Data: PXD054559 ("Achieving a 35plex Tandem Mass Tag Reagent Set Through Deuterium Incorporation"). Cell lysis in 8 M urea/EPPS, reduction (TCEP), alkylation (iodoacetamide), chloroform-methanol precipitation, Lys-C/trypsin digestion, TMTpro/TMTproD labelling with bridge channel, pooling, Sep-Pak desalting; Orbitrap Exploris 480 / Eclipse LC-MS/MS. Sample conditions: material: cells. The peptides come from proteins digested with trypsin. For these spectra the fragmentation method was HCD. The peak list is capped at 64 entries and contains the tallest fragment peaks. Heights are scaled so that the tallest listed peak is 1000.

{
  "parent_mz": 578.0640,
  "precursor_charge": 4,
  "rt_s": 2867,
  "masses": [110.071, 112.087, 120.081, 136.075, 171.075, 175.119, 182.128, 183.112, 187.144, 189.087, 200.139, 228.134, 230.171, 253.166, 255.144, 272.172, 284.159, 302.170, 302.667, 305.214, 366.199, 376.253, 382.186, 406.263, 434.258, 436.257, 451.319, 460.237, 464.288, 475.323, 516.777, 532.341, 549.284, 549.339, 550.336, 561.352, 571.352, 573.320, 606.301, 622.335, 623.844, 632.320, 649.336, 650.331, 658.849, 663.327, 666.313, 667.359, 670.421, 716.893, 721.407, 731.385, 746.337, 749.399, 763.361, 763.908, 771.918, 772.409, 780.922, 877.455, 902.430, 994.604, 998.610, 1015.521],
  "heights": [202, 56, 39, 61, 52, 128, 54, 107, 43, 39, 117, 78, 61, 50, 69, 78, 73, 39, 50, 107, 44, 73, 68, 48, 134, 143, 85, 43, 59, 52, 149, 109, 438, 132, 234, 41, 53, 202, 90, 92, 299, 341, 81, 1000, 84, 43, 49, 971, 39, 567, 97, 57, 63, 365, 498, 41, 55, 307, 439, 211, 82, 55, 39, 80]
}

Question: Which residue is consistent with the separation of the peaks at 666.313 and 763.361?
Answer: Taking the difference yields 97.048, in agreement with proline (P), residue mass 97.053.

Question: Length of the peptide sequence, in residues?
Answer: A total of 17 residues.

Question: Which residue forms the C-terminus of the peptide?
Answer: R (arginine).

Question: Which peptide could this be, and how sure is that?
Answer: {"[+304.2071]-EDTVQVSTLLRPPHC[+57.0215]PR": "99%"}

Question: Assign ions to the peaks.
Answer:
* 650.331 = b3
* 667.359 = y11²⁺
* 716.893 = y12²⁺
* 763.361 = y6
* 780.922 = y13²⁺
* 549.284 = b2
* 749.399 = b4
* 632.320 = b3-H2O
* 772.409 = y13-NH3²⁺
* 623.844 = y10²⁺
* 877.455 = b5
* 110.071 = immonium H
* 573.320 = y9²⁺
* 516.777 = y8²⁺
* 434.258 = b1
* 175.119 = y1
* 200.139 = internal VQ-CO
* 305.214 = tag ion
* 721.407 = a4
* 622.335 = a3
* 658.849 = y11-NH3²⁺
* 902.430 = y7-NH3
* 1015.521 = y8-NH3
* 272.172 = y2
* 228.134 = internal VQ
* 284.159 = internal STL-H2O
* 255.144 = y2-NH3
* 382.186 = y6²⁺
* 746.337 = y6-NH3
* 731.385 = b4-H2O
* 112.087 = immonium R-NH3
* 771.918 = y13-H2O²⁺
* 171.075 = internal ST-H2O
* 666.313 = y5
* 406.263 = a1
* 460.237 = y7²⁺
* 189.087 = internal ST
* 302.170 = internal STL

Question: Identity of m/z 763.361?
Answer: m/z 763.361 is due to y6, that is, the last 6 residues (PPHCPR), charge 1+.